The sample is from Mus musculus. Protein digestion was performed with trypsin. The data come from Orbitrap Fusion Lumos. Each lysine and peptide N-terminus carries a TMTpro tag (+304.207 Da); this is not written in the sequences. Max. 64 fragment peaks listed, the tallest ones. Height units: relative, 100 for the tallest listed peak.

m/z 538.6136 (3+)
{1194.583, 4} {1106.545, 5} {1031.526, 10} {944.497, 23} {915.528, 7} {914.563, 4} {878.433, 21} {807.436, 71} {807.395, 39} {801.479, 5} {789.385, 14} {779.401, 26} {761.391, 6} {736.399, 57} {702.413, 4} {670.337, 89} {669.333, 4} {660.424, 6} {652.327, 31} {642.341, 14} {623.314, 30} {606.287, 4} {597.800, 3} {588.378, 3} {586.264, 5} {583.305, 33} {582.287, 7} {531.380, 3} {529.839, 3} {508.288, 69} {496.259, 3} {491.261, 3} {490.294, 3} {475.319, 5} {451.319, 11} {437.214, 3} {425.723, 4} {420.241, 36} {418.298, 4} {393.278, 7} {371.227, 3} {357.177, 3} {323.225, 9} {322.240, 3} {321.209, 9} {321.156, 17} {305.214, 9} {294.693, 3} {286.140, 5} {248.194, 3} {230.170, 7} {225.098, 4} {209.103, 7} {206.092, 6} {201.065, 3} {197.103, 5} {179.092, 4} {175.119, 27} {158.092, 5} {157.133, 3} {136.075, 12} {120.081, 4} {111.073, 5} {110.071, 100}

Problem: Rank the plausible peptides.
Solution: N(+0.98)YSHALDGLYR - secure, 99%

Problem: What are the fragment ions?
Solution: 110.071 (Imm-H), 111.073 (Imm-H M+1), 136.075 (Imm-Y), 158.092 (y(1)-NH3), 175.119 (y(1)), 197.103 (int. SH-CO), 209.103 (int. HA), 225.098 (int. SH), 286.140 (int. LDG), 305.214 (intact tag), 321.156 (y(2)-NH3), 357.177 (int. ALDG), 420.241 (b(1)), 437.214 (int. HALD), 491.261 (y(4)-NH3), 496.259 (b(6) 2+), 508.288 (y(4)), 582.287 (b(8) 2+), 583.305 (b(2)), 597.800 (y(10) 2+), 606.287 (y(5)-NH3), 623.314 (y(5)), 642.341 (a(3)), 652.327 (b(3)-H2O), 670.337 (b(3)), 736.399 (y(6)), 779.401 (a(4)), 789.385 (b(4)-H2O), 807.395 (b(4)), 807.436 (y(7)), 878.433 (b(5)), 944.497 (y(8)), 1031.526 (y(9)), 1106.545 (b(7)), 1194.583 (y(10))

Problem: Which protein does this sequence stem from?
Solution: Mitochondrial dicarboxylate carrier (Slc25a10, Q9QZD8), residues 139 to 149.